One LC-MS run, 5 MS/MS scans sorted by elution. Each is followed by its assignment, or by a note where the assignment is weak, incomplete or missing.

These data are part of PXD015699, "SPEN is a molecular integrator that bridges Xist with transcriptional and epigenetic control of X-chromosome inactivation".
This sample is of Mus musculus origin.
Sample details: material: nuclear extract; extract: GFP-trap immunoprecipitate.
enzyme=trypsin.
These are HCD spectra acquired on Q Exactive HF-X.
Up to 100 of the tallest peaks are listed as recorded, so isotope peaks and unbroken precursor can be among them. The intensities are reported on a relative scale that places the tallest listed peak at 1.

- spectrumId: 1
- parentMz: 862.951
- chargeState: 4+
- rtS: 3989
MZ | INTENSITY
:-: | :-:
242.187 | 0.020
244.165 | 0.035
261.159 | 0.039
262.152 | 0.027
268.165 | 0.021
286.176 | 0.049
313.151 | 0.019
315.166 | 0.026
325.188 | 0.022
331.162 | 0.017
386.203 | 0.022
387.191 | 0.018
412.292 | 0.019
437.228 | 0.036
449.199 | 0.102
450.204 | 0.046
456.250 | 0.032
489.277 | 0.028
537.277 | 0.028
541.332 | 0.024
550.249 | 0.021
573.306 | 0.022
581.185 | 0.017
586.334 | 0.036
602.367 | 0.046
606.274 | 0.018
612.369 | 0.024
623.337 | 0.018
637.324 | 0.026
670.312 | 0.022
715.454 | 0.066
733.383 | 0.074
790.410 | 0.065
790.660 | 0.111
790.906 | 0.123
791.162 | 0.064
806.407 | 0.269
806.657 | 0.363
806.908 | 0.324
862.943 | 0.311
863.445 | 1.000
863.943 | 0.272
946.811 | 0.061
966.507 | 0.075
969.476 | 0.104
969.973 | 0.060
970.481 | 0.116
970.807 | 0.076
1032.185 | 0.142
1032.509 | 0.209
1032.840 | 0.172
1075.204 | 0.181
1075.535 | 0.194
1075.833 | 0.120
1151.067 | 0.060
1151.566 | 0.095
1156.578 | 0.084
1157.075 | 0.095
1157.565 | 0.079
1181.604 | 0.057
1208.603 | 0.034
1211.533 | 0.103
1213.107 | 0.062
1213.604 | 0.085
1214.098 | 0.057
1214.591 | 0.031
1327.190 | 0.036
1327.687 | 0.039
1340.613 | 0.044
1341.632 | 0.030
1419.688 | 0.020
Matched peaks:
- 262.152: y2
- 489.277: y4
- 602.367: y5
- 715.454: y6
- 1156.578: y20^2+
- 1213.107: y21^2+
- 1032.185: y28^3+
- 806.407: y29^4+
- 412.292: b4
- 541.332: b5
- 612.369: b6
- 456.250: b9^2+
- 806.657: y29^4+ isotope
- 806.908: y29^4+ 2nd isotope
- 1157.075: y20^2+ isotope
- 1213.604: y21^2+ isotope
- 1214.098: y21^2+ 2nd isotope
- 1214.591: y21^2+ 3rd isotope
Suggested sequence: LIKGEAGQNLLETMAHDRLSQSGHM[Oxidation]LLNLSR
Confidence in the match: low
Runners-up: LIKGEAGQNLLETM[Oxidation]AHDRLSQSGHMLLNLSR - very low
Organism: Mus musculus

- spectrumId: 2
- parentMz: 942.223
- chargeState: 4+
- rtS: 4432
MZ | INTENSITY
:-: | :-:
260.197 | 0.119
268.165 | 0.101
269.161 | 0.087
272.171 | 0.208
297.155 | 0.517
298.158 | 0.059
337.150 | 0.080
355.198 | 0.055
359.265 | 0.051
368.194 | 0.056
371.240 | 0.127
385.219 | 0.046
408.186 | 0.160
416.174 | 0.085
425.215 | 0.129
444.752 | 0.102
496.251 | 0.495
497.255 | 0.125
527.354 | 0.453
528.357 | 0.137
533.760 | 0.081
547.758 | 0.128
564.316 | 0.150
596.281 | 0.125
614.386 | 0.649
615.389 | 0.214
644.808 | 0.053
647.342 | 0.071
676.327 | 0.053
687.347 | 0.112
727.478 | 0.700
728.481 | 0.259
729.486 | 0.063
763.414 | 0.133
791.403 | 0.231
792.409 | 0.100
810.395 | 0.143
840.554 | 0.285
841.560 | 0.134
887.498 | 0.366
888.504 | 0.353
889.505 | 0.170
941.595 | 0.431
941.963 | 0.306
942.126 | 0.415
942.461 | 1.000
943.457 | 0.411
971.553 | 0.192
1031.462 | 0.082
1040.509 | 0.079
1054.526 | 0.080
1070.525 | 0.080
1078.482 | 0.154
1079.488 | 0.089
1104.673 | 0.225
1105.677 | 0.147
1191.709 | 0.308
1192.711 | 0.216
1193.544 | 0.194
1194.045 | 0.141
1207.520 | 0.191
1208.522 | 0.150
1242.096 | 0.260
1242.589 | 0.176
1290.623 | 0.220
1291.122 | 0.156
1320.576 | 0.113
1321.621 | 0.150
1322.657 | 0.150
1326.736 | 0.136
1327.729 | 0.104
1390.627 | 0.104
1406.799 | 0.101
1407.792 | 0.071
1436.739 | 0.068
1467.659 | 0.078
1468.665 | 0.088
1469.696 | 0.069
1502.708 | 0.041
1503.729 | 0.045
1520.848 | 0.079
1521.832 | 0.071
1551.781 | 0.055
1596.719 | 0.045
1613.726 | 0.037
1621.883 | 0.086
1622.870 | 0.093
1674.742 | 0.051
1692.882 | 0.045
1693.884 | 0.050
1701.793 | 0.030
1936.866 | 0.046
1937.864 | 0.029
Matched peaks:
- 260.197: y2
- 359.265: y3
- 527.354: y5
- 614.386: y6
- 727.478: y7
- 840.554: y8
- 1104.673: y10
- 1191.709: y11
- 1406.799: y13
- 1520.848: y14
- 1621.883: y15
- 297.155: b3
- 425.215: b5
- 496.251: b6
- 763.414: b9
- 1054.526: b11
- 1469.696: b15
- 1613.726: b17
- 337.150: b4-NH3
- 408.186: b5-NH3
- 1322.657: b14-H2O
- 1596.719: b17-NH3
- 269.161: a3
- 268.165: internal PGL
- 355.198: internal SPAV
- 687.347: internal PGLYQQ
- 298.158: b3 isotope
- 497.255: b6 isotope
- 528.357: y5 isotope
- 615.389: y6 isotope
- 728.481: y7 isotope
- 729.486: y7 2nd isotope
- 841.560: y8 isotope
- 1105.677: y10 isotope
- 1192.711: y11 isotope
- 1407.792: y13 isotope
Suggested sequence: AQPGAAPGLYQQSAEGSSGQSTATNSQSYTIISPAVLK
Confidence in the match: fairly high
Runners-up: none close
Molecular formula: C161H257N45O59
Matched intensity: 43%
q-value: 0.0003
Organism: Mus musculus
Likely co-fragmented peptide: ASQEFLEDGDPDGLFSR [z=2] - b6 676.327, y7 791.403, y10 1078.482, y11 1207.520

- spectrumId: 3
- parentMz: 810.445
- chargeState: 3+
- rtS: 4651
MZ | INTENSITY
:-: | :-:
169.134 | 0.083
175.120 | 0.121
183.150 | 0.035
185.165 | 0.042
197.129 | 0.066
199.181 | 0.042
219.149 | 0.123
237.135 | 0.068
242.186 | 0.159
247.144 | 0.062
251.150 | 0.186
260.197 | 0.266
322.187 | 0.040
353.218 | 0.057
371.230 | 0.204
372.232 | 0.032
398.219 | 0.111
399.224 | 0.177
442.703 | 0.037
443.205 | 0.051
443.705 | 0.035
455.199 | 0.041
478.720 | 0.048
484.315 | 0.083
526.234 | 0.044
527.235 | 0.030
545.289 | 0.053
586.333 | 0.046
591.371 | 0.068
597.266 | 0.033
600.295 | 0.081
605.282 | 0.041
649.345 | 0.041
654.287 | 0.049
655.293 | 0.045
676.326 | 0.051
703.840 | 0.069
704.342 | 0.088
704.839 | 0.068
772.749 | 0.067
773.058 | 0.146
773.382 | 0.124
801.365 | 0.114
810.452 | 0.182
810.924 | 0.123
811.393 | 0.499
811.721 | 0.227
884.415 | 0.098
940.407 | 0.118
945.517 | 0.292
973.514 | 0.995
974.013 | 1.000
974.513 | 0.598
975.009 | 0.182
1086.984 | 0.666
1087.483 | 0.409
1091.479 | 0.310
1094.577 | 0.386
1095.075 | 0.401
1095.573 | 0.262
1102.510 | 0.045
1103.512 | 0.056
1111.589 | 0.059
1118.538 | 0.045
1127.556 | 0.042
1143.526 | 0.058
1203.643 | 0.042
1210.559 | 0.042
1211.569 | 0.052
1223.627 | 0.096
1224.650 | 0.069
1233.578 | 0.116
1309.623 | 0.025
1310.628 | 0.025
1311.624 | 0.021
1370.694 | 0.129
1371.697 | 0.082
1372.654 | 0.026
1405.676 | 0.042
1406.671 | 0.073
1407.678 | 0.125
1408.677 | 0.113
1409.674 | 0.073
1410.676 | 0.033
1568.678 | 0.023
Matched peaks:
- 175.120: y1
- 591.371: y4
- 973.514: y17^2+
- 1094.577: y19^2+
- 772.749: y20^3+
- 242.186: b2
- 371.230: b3
- 484.315: b4
- 353.218: b3-H2O
- 810.452: parent^3+
- 372.232: b3 isotope
- 974.013: y17^2+ isotope
- 974.513: y17^2+ 2nd isotope
- 975.009: y17^2+ 3rd isotope
- 1095.075: y19^2+ isotope
- 1095.573: y19^2+ 2nd isotope
Suggested sequence: LKELPVEEALMVNLGSDRFIR
Confidence in the match: fairly high
Runners-up: none close
Molecular formula: C108H181N29O32S
Matched intensity: 41%
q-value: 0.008
Organism: Mus musculus

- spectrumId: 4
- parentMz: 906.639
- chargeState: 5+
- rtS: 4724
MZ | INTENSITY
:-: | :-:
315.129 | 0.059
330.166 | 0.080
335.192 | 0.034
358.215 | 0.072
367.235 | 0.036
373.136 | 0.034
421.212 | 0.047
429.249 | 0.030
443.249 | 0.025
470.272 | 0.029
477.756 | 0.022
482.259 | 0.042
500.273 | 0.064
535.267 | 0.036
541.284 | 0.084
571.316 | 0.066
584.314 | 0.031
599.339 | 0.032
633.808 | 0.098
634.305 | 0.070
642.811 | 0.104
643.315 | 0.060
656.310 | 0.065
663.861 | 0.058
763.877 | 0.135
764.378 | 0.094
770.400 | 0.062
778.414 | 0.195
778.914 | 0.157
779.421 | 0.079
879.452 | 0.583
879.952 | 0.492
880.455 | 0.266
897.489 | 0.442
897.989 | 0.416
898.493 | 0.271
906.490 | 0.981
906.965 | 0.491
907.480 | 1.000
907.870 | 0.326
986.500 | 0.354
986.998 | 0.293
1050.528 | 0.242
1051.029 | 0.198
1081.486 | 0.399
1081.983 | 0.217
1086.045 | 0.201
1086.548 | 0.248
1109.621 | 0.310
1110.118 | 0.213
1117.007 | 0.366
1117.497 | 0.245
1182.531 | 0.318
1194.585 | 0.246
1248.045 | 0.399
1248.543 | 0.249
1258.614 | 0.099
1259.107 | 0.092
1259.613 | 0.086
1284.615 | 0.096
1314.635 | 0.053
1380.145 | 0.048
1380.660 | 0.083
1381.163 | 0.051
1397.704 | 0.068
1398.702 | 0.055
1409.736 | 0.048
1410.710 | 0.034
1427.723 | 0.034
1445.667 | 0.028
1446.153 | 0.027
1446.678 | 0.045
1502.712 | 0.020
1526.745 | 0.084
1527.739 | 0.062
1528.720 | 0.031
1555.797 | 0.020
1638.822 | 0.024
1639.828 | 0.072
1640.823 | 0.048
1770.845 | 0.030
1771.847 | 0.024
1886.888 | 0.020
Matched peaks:
- 541.284: y4
- 656.310: y5
- 897.489: y7
- 663.861: y11^2+
- 778.414: y13^2+
- 879.452: y15^2+
- 986.500: y17^2+
- 1050.528: y18^2+
- 1086.045: y19^2+
- 1258.614: y22^2+
- 1380.145: y24^2+
- 1445.667: y25^2+
- 470.272: b4
- 584.314: b5
- 421.212: b7^2+
- 477.756: b8^2+
- 535.267: b9^2+
- 1284.615: b11
- 642.811: b11^2+
- 1397.704: b12
- 1526.745: b13
- 763.877: b13^2+
- 1639.828: b14
- 633.808: b11-H2O^2+
- 315.129: internal AEN
- 330.166: internal SLE
- 373.136: internal DQE
- 443.249: internal SLEL
- 634.305: b11-H2O^2+ isotope
- 643.315: b11^2+ isotope
- 764.378: b13^2+ isotope
- 778.914: y13^2+ isotope
- 779.421: y13^2+ 2nd isotope
- 879.952: y15^2+ isotope
- 880.455: y15^2+ 2nd isotope
- 898.493: y7 isotope
- 986.998: y17^2+ isotope
- 1051.029: y18^2+ isotope
- 1086.548: y19^2+ isotope
- 1259.107: y22^2+ isotope
- 1259.613: y22^2+ 2nd isotope
- 1398.702: b12 isotope
- 1527.739: b13 isotope
- 1640.823: b14 isotope
Suggested sequence: LRAENQELDQSLELMDQESEAQDVAMTQTLQSLKDTQHR
Confidence in the match: high
Runners-up: none close
Molecular formula: C185H306N56O72S2
Matched intensity: 46%
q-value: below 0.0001
Organism: Mus musculus

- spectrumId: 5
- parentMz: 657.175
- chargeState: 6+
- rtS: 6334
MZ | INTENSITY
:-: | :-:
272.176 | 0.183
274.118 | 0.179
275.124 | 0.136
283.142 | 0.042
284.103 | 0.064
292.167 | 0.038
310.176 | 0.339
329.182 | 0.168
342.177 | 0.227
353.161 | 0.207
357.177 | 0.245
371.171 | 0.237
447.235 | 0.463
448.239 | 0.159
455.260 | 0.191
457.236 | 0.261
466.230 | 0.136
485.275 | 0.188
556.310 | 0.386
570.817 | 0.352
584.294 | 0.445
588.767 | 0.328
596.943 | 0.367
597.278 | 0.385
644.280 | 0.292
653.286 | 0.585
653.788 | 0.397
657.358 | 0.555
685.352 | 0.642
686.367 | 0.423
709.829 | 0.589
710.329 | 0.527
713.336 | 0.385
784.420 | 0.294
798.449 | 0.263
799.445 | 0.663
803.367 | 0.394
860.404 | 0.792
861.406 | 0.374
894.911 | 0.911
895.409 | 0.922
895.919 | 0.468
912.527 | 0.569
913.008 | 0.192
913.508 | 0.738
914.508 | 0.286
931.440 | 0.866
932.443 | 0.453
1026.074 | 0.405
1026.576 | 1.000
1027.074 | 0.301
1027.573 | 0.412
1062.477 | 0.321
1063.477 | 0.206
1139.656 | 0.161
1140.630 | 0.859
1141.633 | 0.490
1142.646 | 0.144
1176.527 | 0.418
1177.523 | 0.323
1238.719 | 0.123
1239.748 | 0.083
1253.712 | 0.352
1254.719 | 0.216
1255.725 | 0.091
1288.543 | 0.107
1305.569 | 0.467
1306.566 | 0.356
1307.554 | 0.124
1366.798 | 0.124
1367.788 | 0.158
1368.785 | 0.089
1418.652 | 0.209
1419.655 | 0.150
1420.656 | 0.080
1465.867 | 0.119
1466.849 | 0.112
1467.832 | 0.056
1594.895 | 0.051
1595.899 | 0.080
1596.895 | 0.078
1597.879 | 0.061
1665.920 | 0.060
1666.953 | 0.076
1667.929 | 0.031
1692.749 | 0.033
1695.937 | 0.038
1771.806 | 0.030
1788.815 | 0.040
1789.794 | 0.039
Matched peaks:
- 310.176: y2
- 447.235: y3
- 584.294: y4
- 713.336: y5
- 860.404: y6
- 931.440: y7
- 1062.477: y8
- 1176.527: y9
- 588.767: y9^2+
- 1305.569: y10
- 653.286: y10^2+
- 1418.652: y11
- 709.829: y11^2+
- 1788.815: y14
- 894.911: y14^2+
- 596.943: y14^3+
- 342.177: b3
- 455.260: b4
- 556.310: b5
- 1140.630: b10
- 570.817: b10^2+
- 1253.712: b11
- 1366.798: b12
- 1465.867: b13
- 1594.895: b14
- 1026.074: b18^2+
- 292.167: y2-H2O
- 1288.543: y10-NH3
- 644.280: y10-H2O^2+
- 1771.806: y14-NH3
- 274.118: internal SW
- 275.124: internal HH
- 329.182: internal NIT
- 353.161: internal PSW-H2O
- 357.177: internal QEV
- 371.171: internal PSW
- 485.275: internal KQEV
- 448.239: y3 isotope
- 597.278: y14^3+ isotope
- 653.788: y10^2+ isotope
- 710.329: y11^2+ isotope
- 861.406: y6 isotope
- 895.409: y14^2+ isotope
- 895.919: y14^2+ 2nd isotope
- 932.443: y7 isotope
- 1063.477: y8 isotope
- 1141.633: b10 isotope
- 1142.646: b10 2nd isotope
- 1177.523: y9 isotope
- 1254.719: b11 isotope
- 1255.725: b11 2nd isotope
- 1306.566: y10 isotope
- 1419.655: y11 isotope
- 1420.656: y11 2nd isotope
- 1595.899: b14 isotope
- 1596.895: b14 2nd isotope
Suggested sequence: NINITKDLLDLLVEAKQEVPSWLENMAFEHHYK
Confidence in the match: high
Runners-up: none close
Molecular formula: C179H277N45O53S
Matched intensity: 68%
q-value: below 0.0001